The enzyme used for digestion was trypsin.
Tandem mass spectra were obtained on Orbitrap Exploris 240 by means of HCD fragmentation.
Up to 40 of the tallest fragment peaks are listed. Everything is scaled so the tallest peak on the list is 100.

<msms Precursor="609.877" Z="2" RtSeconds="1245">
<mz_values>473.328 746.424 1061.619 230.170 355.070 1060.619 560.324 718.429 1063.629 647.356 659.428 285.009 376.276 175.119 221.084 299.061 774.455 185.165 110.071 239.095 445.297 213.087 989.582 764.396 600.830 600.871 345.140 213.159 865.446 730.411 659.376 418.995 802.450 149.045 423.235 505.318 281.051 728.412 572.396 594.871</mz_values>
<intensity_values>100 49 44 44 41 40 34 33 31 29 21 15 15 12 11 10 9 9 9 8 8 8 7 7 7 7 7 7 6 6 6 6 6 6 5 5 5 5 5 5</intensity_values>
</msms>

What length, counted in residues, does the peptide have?
7 residues.

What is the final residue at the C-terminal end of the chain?
Lysine, K.

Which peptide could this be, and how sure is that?
1. SK[TMT6plex]DSVPK[TMT6plex] (confidence 98%)

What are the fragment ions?
376.276 is y1; 473.328 is y2; 572.396 is y3; 659.428 is y4; 774.455 is y5; 445.297 is b2; 560.324 is b3; 647.356 is b4; 746.424 is b5; 728.412 is b5-H2O; 718.429 is a5; 600.871 is p-H2O²⁺; 230.170 is tag ion

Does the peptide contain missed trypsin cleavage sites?
n = 1; after K2.

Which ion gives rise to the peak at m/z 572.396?
The ion y3 accounts for m/z 572.396: the last 3 residues (VPK), charge 1+.

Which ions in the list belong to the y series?
y1, y2, y3, y4 and y5.